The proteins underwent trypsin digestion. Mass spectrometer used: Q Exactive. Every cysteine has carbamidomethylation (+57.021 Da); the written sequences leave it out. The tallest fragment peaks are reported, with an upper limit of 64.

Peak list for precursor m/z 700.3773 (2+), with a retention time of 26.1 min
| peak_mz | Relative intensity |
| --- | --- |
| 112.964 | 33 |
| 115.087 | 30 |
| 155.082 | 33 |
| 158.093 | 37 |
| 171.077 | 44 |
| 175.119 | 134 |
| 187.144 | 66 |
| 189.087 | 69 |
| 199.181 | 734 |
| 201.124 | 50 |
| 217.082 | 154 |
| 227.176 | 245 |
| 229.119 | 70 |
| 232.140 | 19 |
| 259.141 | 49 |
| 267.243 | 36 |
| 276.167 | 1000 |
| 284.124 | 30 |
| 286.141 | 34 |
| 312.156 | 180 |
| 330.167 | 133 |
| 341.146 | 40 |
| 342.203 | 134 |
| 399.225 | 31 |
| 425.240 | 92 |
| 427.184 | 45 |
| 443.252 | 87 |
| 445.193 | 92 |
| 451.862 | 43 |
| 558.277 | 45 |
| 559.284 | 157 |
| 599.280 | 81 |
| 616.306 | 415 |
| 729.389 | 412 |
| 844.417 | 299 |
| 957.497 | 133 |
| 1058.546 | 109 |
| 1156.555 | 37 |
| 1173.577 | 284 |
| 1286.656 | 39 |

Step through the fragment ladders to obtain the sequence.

The precursor is at m/z 700.3773, its charge is 2+, and its neutral mass is 1398.740 Da.

Reading from the C-terminal end, the y series starts at water plus a proton (19.018):
y1 175.119: +156.101 = R
y2 276.167: +101.048 = T
y(n) 559.284: +283.117 = a gap (could be P + W, in either order)
y(n) 616.306: +57.022 = G
y(n) 729.389: +113.083 = L/I
y(n) 844.417: +115.028 = D
y(n) 957.497: +113.080 = L/I
y(n) 1058.546: +101.049 = T
y(n) 1173.577: +115.031 = D
y(n) 1286.656: +113.079 = L/I
Remaining mass between the last y ion and MH+: 113.09 = L/I

b series, read from the N-terminus, starting from a proton (1.007):
b2 227.176: +226.169 = possibly L/I + L/I
b3 342.203: +115.027 = D
b4 443.252: +101.049 = T

Sequence with mass gaps: LLDTLDLG(283.117 Da)TR. Mass does not tell L from I, so L stands for either.

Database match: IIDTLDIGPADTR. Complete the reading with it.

PAD weighs 283.117, for the gap of 283.117.
The peptide's calculated mass is 1398.735 Da.

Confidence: 0.99
Marked peaks:
  155.082 int(GP)
  158.093 y1-NH3
  175.119 y1
  189.087 int(DT-CO)
  199.181 a2
  201.124 int(ID-CO)
  217.082 int(DT)
  227.176 b2
  229.119 int(ID)
  259.141 y2-NH3
  276.167 y2
  284.124 int(PAD)
  286.141 int(DIG)
  312.156 int(IDT-H2O)
  330.167 int(IDT)
  341.146 int(GPAD)
  342.203 b3
  399.225 int(LDIG)
  425.240 b4-H2O
  443.252 b4
  445.193 int(DTLD)
  559.284 y5
  599.280 y6-NH3
  616.306 y6
  729.389 y7
  844.417 y8
  957.497 y9
  1058.546 y10
  1156.555 y11-NH3
  1173.577 y11
  1286.656 y12